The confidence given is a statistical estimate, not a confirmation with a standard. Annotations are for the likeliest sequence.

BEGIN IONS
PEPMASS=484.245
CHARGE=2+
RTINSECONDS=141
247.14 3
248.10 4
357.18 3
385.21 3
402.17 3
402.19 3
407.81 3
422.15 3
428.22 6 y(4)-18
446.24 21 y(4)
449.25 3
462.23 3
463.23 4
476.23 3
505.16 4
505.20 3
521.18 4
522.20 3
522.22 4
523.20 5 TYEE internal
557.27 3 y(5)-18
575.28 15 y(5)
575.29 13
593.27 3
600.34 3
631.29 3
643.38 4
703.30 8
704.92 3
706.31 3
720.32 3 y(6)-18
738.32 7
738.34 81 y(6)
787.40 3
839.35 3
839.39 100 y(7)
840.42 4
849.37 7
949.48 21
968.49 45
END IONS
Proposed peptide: KTYEEAAR (0.99)
Modifications: none; Formula: C41H66N12O15; Calculated monoisotopic mass: 966.4771 Da; Explained intensity: 56%; Backbone bonds with an ion: 4 of 7; Protein match: Small ribosomal subunit protein uS4 (rpsD, Q57DS5); Position in protein: 72-79; Organism: Brucella abortus; Neutral mass: 966.475 Da; Order not shown by the fragments: E5-R8

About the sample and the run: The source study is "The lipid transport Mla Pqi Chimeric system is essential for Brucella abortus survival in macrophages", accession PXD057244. Material from Brucella abortus was analysed. Sample conditions: material: cell lysate; extract: Strep-tag affinity pull-down of MpcA (MagStrep XT beads). Protease used: trypsin. Instrument used: timsTOF Pro.